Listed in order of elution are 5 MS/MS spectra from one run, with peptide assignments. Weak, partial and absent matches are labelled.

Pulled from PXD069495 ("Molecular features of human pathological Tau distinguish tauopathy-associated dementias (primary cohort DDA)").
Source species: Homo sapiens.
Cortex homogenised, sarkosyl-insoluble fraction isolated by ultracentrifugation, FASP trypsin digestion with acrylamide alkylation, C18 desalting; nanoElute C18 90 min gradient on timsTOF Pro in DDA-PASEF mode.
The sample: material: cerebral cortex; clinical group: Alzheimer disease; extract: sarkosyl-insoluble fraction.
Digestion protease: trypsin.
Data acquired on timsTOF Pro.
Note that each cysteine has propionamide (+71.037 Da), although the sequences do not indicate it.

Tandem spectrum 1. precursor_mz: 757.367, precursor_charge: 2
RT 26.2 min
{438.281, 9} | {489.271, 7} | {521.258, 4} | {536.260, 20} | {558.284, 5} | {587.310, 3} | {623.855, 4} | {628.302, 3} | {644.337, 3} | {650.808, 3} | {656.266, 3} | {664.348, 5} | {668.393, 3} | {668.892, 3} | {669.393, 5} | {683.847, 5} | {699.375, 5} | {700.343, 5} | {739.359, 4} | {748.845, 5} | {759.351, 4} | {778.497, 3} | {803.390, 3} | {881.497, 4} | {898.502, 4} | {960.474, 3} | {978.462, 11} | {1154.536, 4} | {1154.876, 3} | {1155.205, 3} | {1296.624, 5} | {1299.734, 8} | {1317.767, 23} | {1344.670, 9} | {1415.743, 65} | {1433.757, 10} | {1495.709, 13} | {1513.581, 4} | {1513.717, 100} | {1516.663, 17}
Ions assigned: no ion series assigned
Shortlist: unknown

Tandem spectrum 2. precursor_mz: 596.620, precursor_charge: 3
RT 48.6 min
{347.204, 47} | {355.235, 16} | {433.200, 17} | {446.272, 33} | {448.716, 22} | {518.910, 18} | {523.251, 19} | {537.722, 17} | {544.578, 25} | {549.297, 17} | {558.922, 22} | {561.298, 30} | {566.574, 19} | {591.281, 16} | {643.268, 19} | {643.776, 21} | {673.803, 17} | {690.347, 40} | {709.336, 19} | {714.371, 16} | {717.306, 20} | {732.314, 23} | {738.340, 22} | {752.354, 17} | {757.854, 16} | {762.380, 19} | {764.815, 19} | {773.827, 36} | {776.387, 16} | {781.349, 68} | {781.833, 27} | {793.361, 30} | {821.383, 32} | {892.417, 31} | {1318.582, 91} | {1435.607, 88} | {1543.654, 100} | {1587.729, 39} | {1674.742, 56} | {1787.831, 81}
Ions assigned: no ion series assigned
Shortlist: no reliable match

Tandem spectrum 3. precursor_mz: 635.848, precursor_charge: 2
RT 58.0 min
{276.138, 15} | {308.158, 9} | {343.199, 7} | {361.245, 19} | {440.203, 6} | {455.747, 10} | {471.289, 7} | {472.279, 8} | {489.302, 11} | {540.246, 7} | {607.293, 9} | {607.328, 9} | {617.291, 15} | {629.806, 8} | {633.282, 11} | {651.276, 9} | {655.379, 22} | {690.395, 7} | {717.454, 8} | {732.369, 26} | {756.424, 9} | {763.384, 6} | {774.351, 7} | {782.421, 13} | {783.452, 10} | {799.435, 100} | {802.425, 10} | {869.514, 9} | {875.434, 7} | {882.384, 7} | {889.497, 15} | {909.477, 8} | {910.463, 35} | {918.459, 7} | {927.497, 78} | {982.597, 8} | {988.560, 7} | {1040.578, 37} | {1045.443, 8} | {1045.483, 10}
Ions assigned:
361.245 y3
489.302 y4
799.435 y6
927.497 y7
1040.578 y8
471.289 y4-18
472.279 y4-17
909.477 y7-18
910.463 y7-17
617.291 b5-18
343.199 int. TLQ
540.246 int. YFQT
Shortlist:
1) ETLQYFQTLK (strong)
Mods: none; Formula: C59H91N13O18; Theoretical neutral mass: 1269.6605 Da

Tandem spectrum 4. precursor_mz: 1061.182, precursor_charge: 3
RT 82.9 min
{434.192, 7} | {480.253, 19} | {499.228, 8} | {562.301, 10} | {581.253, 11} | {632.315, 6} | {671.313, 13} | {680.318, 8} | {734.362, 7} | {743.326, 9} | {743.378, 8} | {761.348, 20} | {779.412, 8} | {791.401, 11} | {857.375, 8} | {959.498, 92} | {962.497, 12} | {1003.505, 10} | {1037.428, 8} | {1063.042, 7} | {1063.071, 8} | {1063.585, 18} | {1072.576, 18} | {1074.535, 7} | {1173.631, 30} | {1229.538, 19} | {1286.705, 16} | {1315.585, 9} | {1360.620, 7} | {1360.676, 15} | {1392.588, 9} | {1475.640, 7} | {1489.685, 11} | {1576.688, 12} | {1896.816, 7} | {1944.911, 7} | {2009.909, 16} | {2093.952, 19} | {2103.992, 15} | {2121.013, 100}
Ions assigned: no ion series assigned
Shortlist: no confident match

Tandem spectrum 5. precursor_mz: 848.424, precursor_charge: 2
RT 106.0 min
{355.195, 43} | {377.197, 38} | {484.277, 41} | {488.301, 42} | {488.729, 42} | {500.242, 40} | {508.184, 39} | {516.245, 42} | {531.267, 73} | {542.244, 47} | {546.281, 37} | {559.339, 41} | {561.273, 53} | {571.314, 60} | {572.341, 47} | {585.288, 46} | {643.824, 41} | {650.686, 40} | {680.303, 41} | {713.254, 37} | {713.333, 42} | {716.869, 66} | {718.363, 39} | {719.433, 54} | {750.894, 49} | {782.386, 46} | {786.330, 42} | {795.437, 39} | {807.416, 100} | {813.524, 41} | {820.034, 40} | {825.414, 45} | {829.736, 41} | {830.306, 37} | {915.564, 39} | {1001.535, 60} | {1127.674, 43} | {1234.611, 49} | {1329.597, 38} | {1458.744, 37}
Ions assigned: no ion series assigned
Shortlist: unknown